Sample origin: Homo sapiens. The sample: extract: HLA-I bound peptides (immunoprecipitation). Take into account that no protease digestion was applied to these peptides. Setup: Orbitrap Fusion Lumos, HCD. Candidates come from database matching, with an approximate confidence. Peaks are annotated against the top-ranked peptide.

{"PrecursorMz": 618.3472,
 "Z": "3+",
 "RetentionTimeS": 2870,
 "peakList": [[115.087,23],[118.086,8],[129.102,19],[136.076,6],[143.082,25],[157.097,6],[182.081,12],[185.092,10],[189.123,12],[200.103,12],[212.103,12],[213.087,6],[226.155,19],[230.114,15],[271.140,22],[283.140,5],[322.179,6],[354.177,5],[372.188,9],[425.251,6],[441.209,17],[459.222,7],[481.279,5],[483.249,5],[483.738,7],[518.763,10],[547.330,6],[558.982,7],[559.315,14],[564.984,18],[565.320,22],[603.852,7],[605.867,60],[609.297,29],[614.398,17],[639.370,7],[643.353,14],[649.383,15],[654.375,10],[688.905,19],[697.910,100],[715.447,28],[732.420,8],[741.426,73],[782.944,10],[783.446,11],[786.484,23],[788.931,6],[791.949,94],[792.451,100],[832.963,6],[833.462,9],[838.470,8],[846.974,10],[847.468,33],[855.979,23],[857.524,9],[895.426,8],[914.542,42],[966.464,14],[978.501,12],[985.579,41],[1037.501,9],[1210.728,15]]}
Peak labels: y1 (118.09), y2 (189.12), y6 (614.40), y7 (715.45), y8 (786.48), y9 (857.52), y10 (914.54), y11 (985.58), y13 (1210.73), y13 2+ (605.87), y14 2+ (649.38), y15 2+ (697.91), y16 2+ (741.43), y17 2+ (791.95), y18 2+ (855.98), b2 (143.08), b3 (271.14), b4 (372.19), b5 (459.22), b18 2+ (832.96), y15-H2O 2+ (688.91), y16-H2O 2+ (732.42), y17-H2O 2+ (782.94), y18-H2O 2+ (846.97), y18-NH3 2+ (847.47), b4-H2O (354.18), b5-H2O (441.21), b11-H2O (978.50), a2 (115.09), int SP-CO (157.10), int SP (185.09), int AQ (200.10), int QT-H2O (212.10), int PK (226.16), int QT (230.11), int PKAGA (425.25), int PSPKA (481.28), y17-H2O 2+ isotope (783.45), y17 2+ isotope (792.45), b18 2+ isotope (833.46)
First choice: AAQTSPSPKAGAATGRIVAV (99%)
Modified residues: none | Formula: C79H137N25O26 | Calculated monoisotopic mass: 1852.0167 Da | Precursor error: +1.7 ppm | Protein match: ATP synthase F(1) complex subunit beta, mitochondrial (ATP5F1B, P06576) | Residues: 47-66 | Organism: Homo sapiens